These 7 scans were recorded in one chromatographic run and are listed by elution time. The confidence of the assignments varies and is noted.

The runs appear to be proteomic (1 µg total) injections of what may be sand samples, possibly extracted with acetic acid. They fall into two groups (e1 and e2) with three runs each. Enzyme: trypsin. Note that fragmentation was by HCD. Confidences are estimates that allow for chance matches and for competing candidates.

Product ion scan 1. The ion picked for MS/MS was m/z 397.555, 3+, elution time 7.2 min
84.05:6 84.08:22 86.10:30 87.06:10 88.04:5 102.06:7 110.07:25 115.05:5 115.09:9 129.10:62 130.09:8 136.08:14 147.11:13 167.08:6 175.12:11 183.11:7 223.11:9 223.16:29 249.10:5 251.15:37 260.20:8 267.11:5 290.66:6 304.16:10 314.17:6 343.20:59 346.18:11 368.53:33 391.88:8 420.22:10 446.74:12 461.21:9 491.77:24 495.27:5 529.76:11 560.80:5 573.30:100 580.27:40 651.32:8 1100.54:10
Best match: not identified

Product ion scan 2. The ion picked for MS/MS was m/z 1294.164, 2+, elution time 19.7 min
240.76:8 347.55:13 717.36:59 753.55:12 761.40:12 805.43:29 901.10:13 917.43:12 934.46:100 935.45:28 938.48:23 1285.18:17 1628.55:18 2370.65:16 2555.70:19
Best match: no reliable match

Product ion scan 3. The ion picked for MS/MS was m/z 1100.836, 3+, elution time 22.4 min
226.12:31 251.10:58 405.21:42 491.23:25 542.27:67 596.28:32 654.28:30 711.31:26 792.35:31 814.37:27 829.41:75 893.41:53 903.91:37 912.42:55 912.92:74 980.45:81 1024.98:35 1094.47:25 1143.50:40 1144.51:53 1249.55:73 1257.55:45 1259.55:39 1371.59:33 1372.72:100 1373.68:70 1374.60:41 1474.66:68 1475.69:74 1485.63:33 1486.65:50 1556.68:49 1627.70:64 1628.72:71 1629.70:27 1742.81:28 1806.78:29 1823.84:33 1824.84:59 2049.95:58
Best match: not identified

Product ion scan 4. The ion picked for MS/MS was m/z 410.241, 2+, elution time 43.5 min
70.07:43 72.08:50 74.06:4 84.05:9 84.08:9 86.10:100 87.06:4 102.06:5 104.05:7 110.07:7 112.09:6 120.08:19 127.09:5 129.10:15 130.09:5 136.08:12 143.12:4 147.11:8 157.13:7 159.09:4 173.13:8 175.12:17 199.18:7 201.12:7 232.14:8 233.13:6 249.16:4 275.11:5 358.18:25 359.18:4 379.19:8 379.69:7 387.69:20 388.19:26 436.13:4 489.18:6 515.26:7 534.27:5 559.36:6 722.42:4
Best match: no peptide assigned

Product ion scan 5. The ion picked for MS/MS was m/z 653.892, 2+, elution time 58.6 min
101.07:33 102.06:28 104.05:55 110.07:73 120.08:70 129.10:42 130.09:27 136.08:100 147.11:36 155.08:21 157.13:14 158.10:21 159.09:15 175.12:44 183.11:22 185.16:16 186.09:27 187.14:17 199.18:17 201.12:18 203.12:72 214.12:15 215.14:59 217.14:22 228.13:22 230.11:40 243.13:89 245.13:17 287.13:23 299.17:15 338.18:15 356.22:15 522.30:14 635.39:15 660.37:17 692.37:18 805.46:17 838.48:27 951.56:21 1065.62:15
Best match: unassigned

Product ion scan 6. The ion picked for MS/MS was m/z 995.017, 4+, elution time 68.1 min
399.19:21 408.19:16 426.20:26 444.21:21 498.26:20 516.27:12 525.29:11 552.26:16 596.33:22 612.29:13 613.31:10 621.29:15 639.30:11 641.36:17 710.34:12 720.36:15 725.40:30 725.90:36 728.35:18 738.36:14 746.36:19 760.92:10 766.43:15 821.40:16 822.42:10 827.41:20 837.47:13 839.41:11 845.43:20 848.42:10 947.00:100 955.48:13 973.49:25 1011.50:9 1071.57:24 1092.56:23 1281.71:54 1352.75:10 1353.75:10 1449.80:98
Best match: unassigned

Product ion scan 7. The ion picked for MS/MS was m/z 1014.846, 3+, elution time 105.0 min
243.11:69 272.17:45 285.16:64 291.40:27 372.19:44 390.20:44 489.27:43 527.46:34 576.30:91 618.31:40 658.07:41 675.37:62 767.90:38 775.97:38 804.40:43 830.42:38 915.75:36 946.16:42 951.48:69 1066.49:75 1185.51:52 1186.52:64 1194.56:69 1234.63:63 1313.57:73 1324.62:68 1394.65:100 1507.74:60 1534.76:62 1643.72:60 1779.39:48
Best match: no reliable match